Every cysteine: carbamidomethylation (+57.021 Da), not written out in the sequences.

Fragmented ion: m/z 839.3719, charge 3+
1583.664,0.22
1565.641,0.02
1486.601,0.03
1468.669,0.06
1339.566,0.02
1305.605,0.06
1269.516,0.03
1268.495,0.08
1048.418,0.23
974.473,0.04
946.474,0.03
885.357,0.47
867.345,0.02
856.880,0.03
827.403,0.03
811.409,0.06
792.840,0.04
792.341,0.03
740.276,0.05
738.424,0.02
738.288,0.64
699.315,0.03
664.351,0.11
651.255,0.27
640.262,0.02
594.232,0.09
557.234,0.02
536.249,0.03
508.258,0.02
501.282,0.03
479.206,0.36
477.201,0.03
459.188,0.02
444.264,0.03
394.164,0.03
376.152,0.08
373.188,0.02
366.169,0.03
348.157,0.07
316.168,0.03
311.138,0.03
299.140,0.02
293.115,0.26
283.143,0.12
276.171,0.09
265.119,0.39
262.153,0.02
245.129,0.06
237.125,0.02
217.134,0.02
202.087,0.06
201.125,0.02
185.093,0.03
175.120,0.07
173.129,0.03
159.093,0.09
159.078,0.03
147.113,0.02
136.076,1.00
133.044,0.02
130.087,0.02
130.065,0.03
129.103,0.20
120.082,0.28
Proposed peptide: YETTYFKPFAGYYFSGDGCSR [firm, 99%]
Modified residues: only the fixed ones | Molecular formula: C117H154N26O35S | Theoretical neutral mass: 2515.0791 Da | Share of listed intensity explained: 81% | Order not fixed by the main ion series: Y1-E2, T4-K7, F9-A10, G18-C19
Annotated peaks: 120.08 (imm. F), 133.04 (imm. C(cam)), 136.08 (imm. Y), 175.12 (y1), 245.13 (y2-NH3), 262.15 (y2), 265.12 (a2), 276.17 (FK internal), 283.14 (YF-CO internal), 293.12 (b2), 311.14 (YF internal), 316.17 (PFA internal), 366.17 (a3), 373.19 (PFAG internal), 376.15 (b3-H2O), 394.16 (b3), 444.26 (KPFA internal), 477.20 (b4-H2O), 479.21 (y4), 594.23 (y5), 640.26 (b5-H2O), 651.26 (y6), 699.32 (PFAGYY internal), 738.29 (y7), 792.34 (y14 2+), 792.84 (y14 2+ M+1), 867.35 (y8-H2O), 885.36 (y8), 1048.42 (y9), 1268.50 (y11), 1305.61 (b11), 1468.67 (b12), 1486.60 (y13), 1565.64 (y14-H2O), 1583.66 (y14)

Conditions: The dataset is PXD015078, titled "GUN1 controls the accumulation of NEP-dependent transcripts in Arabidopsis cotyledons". The material is from Arabidopsis thaliana. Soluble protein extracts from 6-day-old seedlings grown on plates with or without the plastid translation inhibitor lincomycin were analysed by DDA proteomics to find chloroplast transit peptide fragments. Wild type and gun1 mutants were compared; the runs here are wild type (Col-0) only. The sample: strain: Col-0; genotype: wild type; material: seedlings (cotyledons); treatment: none (no lincomycin); time: 6 days after sowing; extract: soluble protein fraction. Digestion: trypsin. Note that the instrument was Q Exactive.